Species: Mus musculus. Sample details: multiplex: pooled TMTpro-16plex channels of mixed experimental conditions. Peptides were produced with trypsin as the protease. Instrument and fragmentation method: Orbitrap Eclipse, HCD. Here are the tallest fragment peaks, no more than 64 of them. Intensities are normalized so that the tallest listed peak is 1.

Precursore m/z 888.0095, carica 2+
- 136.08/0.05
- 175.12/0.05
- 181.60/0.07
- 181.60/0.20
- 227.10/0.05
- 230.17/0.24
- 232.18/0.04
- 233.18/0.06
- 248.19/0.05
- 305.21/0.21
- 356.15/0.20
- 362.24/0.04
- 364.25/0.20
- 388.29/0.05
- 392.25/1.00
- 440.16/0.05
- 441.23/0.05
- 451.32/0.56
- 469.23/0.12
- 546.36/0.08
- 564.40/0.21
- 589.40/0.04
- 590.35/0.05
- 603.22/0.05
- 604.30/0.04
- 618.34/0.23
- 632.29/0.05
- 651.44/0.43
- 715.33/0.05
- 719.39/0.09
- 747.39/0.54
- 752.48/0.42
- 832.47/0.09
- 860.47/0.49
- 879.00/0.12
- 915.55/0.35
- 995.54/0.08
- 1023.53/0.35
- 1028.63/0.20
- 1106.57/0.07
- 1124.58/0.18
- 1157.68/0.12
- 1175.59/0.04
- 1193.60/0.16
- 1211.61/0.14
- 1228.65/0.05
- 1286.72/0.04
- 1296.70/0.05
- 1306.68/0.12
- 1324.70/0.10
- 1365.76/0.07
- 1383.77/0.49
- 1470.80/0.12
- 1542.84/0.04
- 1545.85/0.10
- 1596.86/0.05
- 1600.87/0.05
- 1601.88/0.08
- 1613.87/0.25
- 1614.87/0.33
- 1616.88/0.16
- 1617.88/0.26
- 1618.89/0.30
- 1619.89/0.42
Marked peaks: [(451.32, "y1 +K[+304.2071]"), (564.40, "y2 +L"), (651.44, "y3 +S"), (752.48, "y4 +T"), (915.55, "y5 +Y"), (1028.63, "y6 +L"), (1157.68, "y7 +E"), (1286.72, "y8 +E"), (1383.77, "y9 +P"), (392.25, "b1 +[+304.2071]-S"), (618.34, "b3 +PE"), (747.39, "b4 +E"), (860.47, "b5 +L"), (1023.53, "b6 +Y"), (1124.58, "b7 +T"), (1211.61, "b8 +S"), (1324.70, "b9 +L"), (1365.76, "y9-H2O"), (1106.57, "b7-H2O"), (1193.60, "b8-H2O"), (1306.68, "b9-H2O"), (364.25, "a1"), (590.35, "a3"), (719.39, "a4"), (832.47, "a5"), (995.54, "a6"), (1296.70, "a9"), (879.00, "p-H2O 2+"), (227.10, "int. PE"), (356.15, "int. PEE"), (469.23, "int. PEEL"), (632.29, "int. PEELY"), (136.08, "imm(Y)"), (305.21, "whole tag")]
Sequence: [+304.2071]-SPEELYTSLK[+304.2071] (high, 99%)
Modified residues: a TMTpro tag on the N-terminus and a TMTpro tag on K10
Formula: C68[13C]14H133N13[15N]4O25
Calculated mass: 1774.0010 Da
Error: +2.0 ppm
Backbone bonds with an ion: 9 of 9
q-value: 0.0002
Order not shown by the fragments: none